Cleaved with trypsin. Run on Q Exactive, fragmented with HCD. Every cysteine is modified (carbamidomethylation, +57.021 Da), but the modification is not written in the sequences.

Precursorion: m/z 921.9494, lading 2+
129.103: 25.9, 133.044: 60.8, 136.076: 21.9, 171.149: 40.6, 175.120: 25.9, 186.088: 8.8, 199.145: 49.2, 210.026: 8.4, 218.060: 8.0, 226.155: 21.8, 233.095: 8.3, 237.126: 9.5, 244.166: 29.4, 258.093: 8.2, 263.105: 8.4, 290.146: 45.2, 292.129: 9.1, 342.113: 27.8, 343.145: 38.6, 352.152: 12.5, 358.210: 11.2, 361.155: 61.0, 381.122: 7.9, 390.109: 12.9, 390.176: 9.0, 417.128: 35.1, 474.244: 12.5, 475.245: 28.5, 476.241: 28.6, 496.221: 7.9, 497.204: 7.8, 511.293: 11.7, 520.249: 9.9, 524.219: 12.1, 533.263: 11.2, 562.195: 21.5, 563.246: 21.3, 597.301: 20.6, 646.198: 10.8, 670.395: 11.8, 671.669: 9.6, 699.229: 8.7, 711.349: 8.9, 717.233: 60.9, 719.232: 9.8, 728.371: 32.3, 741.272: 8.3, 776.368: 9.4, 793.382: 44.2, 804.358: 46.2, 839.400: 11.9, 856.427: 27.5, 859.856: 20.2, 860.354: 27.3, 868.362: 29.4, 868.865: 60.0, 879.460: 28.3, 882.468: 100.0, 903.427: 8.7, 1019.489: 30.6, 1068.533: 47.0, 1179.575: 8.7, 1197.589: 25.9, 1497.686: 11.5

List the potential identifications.
VVFDGQEGEPDAQLNPK (firm, 99%)

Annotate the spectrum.
882.47: y8+, 199.15: b2+, 1068.53: y10+, 171.15: a2+, 244.17: y2+, 129.10: y1-H2O+, 1197.59: y11+, 226.16: y2-H2O+, 670.40: y6+, 1497.69: y14+, 358.21: y3+, 1179.58: y11-H2O+

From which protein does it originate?
tRNA-binding domain-containing protein (NEMVEDRAFT_v1g87276, A7RN11), residues 94 to 110 (other genes whose proteins hold it: 1).

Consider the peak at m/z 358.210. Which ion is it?
It is y3+ at m/z 358.210: the last 3 residues (NPK), charge 1+.